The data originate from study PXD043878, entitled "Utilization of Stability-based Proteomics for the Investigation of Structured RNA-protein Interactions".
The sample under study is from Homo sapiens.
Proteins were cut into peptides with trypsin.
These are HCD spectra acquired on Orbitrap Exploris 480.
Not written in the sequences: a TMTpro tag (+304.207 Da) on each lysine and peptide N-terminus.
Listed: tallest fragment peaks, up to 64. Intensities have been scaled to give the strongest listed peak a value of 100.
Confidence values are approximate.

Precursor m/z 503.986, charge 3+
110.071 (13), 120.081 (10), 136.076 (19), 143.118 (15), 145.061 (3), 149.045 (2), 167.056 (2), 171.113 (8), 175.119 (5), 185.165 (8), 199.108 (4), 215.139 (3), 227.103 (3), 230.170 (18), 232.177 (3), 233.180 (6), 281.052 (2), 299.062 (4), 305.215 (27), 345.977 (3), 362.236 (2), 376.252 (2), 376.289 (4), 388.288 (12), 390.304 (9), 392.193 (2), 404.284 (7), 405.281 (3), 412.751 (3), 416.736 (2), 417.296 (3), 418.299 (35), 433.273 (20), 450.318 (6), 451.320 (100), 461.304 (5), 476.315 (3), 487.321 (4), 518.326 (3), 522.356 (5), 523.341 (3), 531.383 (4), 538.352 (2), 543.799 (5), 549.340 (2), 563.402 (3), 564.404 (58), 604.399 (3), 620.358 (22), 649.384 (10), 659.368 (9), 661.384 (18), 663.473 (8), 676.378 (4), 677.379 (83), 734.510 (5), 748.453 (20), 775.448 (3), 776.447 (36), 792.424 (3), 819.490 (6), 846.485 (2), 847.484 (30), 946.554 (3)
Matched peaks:
451.32  y1 +K
564.40  y2 +L
663.47  y3 +V
734.51  y4 +A
417.30  y5^2 +V
418.30  b1 +L
620.36  b3 +SD
677.38  b4 +G
776.45  b5 +V
847.48  b6 +A
946.55  b7 +V
487.32  b2-18
659.37  b4-18
390.30  a1
649.38  a4
748.45  a5
819.49  a6
143.12  int(VA-28)
171.11  int(VA)
305.22  whole tag
What it could be:
#1 LSDGVAVLK: high
Bonds covered: 7 of 8
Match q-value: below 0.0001
Organism: Homo sapiens
Neutral mass: 1508.936 Da